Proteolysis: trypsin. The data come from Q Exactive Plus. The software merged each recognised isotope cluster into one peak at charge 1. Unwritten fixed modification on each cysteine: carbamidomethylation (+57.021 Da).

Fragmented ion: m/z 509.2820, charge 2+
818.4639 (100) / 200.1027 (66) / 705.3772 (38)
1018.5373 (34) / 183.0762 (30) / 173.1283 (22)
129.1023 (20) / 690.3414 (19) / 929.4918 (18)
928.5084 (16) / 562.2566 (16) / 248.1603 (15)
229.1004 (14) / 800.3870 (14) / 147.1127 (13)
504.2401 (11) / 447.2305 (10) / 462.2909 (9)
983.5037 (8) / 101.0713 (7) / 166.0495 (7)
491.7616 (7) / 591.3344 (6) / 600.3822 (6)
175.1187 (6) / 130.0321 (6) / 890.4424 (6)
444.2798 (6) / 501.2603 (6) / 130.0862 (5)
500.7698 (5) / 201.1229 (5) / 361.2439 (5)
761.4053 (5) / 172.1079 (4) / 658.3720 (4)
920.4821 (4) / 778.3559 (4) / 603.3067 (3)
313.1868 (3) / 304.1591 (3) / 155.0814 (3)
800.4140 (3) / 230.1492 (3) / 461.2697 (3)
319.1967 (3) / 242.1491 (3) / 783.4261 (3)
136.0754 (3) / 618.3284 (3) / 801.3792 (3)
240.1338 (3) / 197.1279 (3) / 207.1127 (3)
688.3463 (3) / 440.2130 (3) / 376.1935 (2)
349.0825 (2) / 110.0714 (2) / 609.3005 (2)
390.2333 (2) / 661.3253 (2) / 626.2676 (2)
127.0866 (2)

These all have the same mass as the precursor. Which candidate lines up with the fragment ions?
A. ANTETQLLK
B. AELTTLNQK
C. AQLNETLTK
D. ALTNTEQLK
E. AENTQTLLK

AQLNETLTK, candidate C.

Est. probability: 99%
Fragment matches: 818.4639: y7; 200.1027: b2; 705.3772: y6; 183.0762: b2-NH3; 129.1023: y1-H2O; 929.4918: y8-NH3; 928.5084: y8-H2O; 248.1603: y2; 147.1127: y1; 462.2909: y4; 101.0713: Imm-Q; 591.3344: y5; 444.2798: y4-H2O; 130.0862: y1-NH3; 500.7698: p-NH3++; 361.2439: y3; 172.1079: a2; 313.1868: b3; 230.1492: y2-H2O; 242.1491: int QL; 688.3463: y6-NH3